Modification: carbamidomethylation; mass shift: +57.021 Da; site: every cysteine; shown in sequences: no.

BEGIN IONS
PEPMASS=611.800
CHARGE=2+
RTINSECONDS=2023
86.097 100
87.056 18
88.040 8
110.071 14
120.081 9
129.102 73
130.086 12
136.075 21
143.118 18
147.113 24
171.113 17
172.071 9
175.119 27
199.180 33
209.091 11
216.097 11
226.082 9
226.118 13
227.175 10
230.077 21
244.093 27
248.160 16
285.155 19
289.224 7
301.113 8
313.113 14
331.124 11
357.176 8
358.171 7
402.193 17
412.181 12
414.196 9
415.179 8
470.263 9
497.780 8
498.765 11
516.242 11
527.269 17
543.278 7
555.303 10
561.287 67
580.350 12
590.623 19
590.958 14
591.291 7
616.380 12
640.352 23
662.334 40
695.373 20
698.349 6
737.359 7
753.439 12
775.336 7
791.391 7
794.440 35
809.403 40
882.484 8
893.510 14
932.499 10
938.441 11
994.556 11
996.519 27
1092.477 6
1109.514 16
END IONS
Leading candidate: LGNEFTPSETK
Posterior probability: 99%
Other candidates: none
Formula: C53H83N13O20; Backbone bonds with an ion: 8 of 10; Protein match: Uncharacterized protein (100117546, A0A7M7G2U8); Location: 53-63; Species: Nasonia vitripennis; Residues whose order the peaks leave open: P7-E9
Fragment ions:
ion	m/z
y1+ +K	147.113
y2+ +T	248.160
y5+ +PSE	561.287
y6+ +T	662.334
y7+ +F	809.403
y8+ +E	938.441
y10+ +GN	1109.514
b2+ +LG	171.113
b3+ +N	285.155
b4+ +E	414.196
y1-H2O+	129.102
y1-NH3+	130.086
y5-H2O+	543.278
y7-H2O+	791.391
y10-NH3+	1092.477
a2+	143.118
GNE internal	301.113
TPSE internal	415.179
immonium L/I	86.097
immonium N	87.056
immonium F	120.081

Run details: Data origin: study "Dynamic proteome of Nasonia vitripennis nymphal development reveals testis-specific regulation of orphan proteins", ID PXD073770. The sample was sourced from Nasonia vitripennis. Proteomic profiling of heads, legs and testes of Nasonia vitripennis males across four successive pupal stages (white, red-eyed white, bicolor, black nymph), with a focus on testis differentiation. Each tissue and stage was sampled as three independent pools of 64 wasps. Proteins were cut into peptides with trypsin. The peptides were measured on Q Exactive HF.